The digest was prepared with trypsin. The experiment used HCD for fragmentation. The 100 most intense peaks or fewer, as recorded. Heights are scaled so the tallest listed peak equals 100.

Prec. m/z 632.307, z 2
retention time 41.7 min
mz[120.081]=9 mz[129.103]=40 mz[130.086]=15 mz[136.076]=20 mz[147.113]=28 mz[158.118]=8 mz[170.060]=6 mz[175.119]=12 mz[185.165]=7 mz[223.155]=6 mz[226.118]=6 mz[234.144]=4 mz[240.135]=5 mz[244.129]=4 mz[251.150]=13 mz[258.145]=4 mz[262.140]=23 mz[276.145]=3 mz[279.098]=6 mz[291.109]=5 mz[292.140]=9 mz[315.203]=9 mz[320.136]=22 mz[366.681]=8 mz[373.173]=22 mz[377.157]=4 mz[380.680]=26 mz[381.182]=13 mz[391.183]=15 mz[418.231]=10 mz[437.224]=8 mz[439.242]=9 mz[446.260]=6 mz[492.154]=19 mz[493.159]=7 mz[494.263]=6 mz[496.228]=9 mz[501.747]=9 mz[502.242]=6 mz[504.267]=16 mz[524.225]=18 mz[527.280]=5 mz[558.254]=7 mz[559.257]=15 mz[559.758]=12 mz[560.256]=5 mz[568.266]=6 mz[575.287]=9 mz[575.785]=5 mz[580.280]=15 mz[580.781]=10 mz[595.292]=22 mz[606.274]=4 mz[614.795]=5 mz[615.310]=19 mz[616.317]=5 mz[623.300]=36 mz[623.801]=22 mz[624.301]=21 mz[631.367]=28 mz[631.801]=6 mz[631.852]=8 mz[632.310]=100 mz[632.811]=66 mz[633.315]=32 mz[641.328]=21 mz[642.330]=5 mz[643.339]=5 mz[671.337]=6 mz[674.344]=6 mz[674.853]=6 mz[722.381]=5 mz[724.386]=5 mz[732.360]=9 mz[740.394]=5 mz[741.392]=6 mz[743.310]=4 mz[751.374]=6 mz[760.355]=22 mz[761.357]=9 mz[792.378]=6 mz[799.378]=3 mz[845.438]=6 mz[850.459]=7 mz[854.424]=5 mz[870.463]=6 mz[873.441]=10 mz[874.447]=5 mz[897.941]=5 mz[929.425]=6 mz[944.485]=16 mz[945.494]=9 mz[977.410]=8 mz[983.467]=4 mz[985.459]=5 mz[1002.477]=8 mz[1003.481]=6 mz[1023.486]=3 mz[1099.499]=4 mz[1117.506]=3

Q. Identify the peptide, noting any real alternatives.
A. [+42.0106]-NYGFVHIEDK (90%)

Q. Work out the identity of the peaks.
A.
120.081  immonium F
129.103  y1-H2O
130.086  y1-NH3
136.076  immonium Y
147.113  y1
223.155  int. HI-CO
244.129  y2-H2O
251.150  int. HI
262.140  y2
373.173  y3-H2O
380.680  b6^2+
381.182  b6^2+ isotope
391.183  y3
437.224  b7^2+
501.747  b8^2+
504.267  y4
524.225  b4
559.257  b9^2+
559.758  b9^2+ isotope
560.256  b9^2+ 2nd isotope
623.300  precursor-H2O^2+
623.801  precursor-H2O^2+ isotope
624.301  precursor-H2O^2+ 2nd isotope
632.310  precursor^2+
632.811  precursor^2+ isotope
633.315  precursor^2+ 2nd isotope
641.328  y5
642.330  y5 isotope
722.381  y6-H2O
740.394  y6
743.310  b6-NH3
760.355  b6
761.357  b6 isotope
845.438  a7
873.441  b7
874.447  b7 isotope
944.485  y8
945.494  y8 isotope
985.459  b8-NH3
1002.477  b8
1003.481  b8 isotope
1099.499  b9-H2O
1117.506  b9

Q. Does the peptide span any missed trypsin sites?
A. None present.

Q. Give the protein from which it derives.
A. RNA-binding protein 4B (RBM4B, Q9BQ04), residues 36 to 45; number of other genes with the same peptide: 1.

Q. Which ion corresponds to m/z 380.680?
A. m/z 380.680 is b6^2+: the first 6 residues (NYGFVH), charge 2+.

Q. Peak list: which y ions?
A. y1, y2, y3, y4, y5, y6 and y8.